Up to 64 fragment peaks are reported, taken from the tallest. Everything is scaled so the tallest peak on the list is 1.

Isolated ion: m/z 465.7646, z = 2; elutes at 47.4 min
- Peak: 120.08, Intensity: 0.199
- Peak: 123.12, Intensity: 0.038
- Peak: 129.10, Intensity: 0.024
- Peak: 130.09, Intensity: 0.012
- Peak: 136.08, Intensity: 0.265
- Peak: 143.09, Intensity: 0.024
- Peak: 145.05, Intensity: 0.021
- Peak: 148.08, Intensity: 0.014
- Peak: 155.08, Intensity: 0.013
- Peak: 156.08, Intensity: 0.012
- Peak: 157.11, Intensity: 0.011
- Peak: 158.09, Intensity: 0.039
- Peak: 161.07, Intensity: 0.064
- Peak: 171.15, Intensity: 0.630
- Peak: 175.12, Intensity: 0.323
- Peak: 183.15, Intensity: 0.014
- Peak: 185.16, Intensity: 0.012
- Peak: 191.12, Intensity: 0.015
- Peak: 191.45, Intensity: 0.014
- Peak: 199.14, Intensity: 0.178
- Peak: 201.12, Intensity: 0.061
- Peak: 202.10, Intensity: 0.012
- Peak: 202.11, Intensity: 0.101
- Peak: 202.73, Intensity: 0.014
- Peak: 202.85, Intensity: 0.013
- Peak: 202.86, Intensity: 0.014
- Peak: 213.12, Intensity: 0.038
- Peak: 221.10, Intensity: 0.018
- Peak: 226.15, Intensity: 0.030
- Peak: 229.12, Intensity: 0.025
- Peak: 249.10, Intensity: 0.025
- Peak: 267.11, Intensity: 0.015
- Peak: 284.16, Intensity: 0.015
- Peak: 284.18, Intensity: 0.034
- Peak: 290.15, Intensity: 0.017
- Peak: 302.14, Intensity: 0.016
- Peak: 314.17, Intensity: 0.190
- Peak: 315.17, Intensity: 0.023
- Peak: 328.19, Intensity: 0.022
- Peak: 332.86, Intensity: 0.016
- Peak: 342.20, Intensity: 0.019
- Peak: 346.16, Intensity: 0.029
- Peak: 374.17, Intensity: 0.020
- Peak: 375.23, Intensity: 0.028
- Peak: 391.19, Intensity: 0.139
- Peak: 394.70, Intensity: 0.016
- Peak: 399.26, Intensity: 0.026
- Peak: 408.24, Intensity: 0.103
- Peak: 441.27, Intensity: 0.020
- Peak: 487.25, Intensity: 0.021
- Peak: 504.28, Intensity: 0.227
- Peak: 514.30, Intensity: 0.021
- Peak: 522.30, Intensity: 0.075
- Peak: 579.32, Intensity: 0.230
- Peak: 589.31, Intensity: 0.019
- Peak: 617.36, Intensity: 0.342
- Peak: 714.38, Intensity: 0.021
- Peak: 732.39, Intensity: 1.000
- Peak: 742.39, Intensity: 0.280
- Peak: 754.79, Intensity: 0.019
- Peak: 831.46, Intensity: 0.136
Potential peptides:
1. VVDLLTDR | confident
Chemical formula: C40H71N11O14
Calculated mass: 929.5182 Da
Precursor mass error: -3.8 ppm
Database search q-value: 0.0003
From protein: Adenylosuccinate synthetase (purA, A0A2K8U9X3)
Taxon: Candidatus Thiodictyon
Observed mass: 929.515 Da
Order not shown by the fragments: none
What each peak is: [(157.11, "y(1)-H2O"), (158.09, "y(1)-NH3"), (171.15, "a(2)"), (175.12, "y(1)"), (199.14, "b(2)"), (201.12, "int. DL-CO"), (229.12, "int. DL"), (290.15, "y(2)"), (314.17, "b(3)"), (328.19, "int. VDL"), (342.20, "int. DLL"), (374.17, "y(3)-NH3"), (391.19, "y(3)"), (441.27, "int. VDLL"), (487.25, "y(4)-NH3"), (504.28, "y(4)"), (617.36, "y(5)"), (714.38, "y(6)-H2O"), (732.39, "y(6)"), (831.46, "y(7)")]

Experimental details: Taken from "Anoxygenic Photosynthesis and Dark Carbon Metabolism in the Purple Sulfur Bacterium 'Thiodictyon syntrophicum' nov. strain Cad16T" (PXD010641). The biological material was derived from Candidatus Thiodictyon syntrophicum str. Cad16. Recorded for this sample: strain: Cad16T; genome: GCA_002813775.1; material: cells from in situ dialysis bag culture; medium: autotrophic Pfennig's medium II; setting: Lake Cadagno chemocline, in situ. Proteins were proteolysed with trypsin. Peptides were fragmented with HCD and the spectra were recorded on Q Exactive.